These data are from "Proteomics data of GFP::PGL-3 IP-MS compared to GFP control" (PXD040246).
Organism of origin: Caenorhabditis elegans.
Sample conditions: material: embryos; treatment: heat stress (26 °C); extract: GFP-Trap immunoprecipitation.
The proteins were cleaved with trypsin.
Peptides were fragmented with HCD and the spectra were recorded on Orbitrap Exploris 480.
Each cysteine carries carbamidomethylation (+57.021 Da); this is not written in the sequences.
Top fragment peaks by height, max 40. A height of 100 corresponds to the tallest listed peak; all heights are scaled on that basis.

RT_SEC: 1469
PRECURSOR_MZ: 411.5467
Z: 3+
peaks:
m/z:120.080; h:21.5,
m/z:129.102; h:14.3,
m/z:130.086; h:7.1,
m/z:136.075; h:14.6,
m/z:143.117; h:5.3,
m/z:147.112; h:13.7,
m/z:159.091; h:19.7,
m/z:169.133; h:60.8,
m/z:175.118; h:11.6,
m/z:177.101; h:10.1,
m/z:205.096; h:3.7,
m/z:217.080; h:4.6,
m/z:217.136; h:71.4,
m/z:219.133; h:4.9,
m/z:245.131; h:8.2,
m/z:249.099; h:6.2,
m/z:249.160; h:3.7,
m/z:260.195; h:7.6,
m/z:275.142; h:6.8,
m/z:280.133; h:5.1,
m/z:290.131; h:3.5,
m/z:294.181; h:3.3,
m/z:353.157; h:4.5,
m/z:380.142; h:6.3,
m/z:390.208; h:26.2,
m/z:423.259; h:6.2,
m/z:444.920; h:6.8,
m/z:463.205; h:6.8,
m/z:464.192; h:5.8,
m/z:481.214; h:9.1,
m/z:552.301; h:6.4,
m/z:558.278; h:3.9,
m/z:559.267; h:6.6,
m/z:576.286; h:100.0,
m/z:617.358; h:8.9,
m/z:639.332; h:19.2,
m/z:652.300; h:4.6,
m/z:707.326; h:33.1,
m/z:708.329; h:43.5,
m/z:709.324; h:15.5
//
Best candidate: QHSQISEYLK
Conf.: 0.99
Runners-up: none in contention
PTMs: none; Theoretical neutral mass: 1231.6197 Da; Precursor error: -1.2 ppm; Share of listed intensity explained: 37%; Cleavages seen: 7 of 9; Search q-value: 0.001; Organism: Caenorhabditis elegans
Peaks accounted for: b5-H2O 576.286; y5 639.332; Y immonium 136.075; y1-H2O 129.102; y1 147.112; b4 481.214; y2 260.195; y1-NH3 130.086; b4-H2O 463.205; y4 552.301; internal SEY 380.142; b2-NH3 249.099; y3 423.259; b4-NH3 464.192; b3 353.157